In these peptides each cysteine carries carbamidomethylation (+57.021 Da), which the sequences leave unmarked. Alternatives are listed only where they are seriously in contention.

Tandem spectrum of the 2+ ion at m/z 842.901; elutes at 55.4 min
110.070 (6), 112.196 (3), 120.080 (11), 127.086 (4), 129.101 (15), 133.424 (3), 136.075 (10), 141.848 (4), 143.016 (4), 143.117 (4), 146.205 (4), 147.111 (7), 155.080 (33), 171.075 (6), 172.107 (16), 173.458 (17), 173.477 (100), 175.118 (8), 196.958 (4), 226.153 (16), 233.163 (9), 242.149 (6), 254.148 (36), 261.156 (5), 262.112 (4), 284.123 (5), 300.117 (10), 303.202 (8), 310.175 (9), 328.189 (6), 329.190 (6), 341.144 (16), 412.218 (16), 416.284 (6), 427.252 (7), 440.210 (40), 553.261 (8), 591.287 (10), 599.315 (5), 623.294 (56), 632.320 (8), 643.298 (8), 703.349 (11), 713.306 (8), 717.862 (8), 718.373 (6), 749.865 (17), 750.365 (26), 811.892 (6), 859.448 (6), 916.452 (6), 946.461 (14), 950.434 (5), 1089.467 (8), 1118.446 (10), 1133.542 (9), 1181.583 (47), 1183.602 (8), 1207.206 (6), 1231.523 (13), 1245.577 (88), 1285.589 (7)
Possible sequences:
  GEPGVP(+15.99)GESGVAGVM(+15.99)GPR, 0.85
PTMs: oxidation on P6 and oxidation on M15 | Cleavages seen: 11 of 17
Peak assignments: 1245.577 is y13 | 623.294 is y13++ | 1181.583 is y13-CH4SO | 440.210 is b5 | 254.148 is internal PGV | 750.365 is y16++ 13C | 749.865 is y16++ | 341.144 is b4 | 412.218 is a5 | 946.461 is y10 | 703.349 is y7 | 300.117 is internal P(+15.99)GE | 717.862 is y16-CH4SO++ | 175.118 is y1 | 632.320 is y6 | 553.261 is b6 | 859.448 is y9 | 329.190 is y3 | 284.123 is b3

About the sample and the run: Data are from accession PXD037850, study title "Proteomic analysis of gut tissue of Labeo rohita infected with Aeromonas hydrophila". The sample comes from Labeo rohita. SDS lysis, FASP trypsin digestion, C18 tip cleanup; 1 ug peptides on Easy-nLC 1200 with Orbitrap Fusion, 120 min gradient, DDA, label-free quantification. Sample conditions: material: intestine tissue; treatment: vehicle (PBS injection); time: 48 hours post infection. The digest was prepared with trypsin. The measurements used Orbitrap Fusion as the mass spectrometer and HCD for fragmentation.